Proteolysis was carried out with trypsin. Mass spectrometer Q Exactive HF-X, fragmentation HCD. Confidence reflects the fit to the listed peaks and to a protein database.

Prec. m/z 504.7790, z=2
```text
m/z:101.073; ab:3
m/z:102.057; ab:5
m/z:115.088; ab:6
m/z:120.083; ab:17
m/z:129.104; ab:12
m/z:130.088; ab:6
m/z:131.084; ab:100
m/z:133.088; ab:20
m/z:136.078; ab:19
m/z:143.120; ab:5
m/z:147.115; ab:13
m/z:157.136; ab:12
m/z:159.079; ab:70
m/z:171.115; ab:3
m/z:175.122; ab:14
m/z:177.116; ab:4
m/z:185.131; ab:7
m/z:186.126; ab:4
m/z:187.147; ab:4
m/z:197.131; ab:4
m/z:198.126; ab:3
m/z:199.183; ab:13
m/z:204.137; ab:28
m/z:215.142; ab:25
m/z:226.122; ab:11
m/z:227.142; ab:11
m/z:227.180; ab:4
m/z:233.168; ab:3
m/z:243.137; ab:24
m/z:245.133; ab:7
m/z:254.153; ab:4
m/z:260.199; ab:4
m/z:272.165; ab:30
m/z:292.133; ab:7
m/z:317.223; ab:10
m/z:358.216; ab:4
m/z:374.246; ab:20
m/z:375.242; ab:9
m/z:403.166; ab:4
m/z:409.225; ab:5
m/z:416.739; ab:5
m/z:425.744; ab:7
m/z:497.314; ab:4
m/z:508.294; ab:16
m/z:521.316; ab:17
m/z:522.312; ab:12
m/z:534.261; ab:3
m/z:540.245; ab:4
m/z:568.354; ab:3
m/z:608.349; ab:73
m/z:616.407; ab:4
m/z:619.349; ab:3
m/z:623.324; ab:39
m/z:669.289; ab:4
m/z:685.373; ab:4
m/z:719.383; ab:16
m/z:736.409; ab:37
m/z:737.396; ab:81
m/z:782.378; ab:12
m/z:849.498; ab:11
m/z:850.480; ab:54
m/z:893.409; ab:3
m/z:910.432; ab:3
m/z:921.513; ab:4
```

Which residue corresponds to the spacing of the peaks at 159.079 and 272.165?
A residue mass of 113.084, that of leucine or isoleucine (L/I), matches the observed gap of 113.086.

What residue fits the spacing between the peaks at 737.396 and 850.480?
The step is 113.084; leucine or isoleucine (L/I) has residue mass 113.084 and matches it.

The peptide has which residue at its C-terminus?
Residue: lysine (K).

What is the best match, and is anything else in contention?
  SALESFGLGK - high

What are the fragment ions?
102.057 -> imm(E); 120.083 -> imm(F); 129.104 -> y1-H2O; 130.088 -> y1-NH3; 131.084 -> a2; 143.120 -> int(GL-CO); 147.115 -> y1; 157.136 -> int(AL-CO); 159.079 -> b2; 171.115 -> int(GL); 185.131 -> int(AL); 186.126 -> y2-H2O; 204.137 -> y2; 215.142 -> int(LE-CO); 243.137 -> int(LE); 254.153 -> b3-H2O; 272.165 -> b3; 292.133 -> int(SFG); 317.223 -> y3; 374.246 -> y4; 416.739 -> y8-H2O++; 425.744 -> y8++; 521.316 -> y5; 608.349 -> y6; 719.383 -> y7-H2O; 737.396 -> y7; 850.480 -> y8; 921.513 -> y9
Likely interfering peptide: SAIIDVYAR [z=2] - 175.122 -> y1; 409.225 -> y3; 508.294 -> y4; 623.324 -> y5; 736.409 -> y6; 849.498 -> y7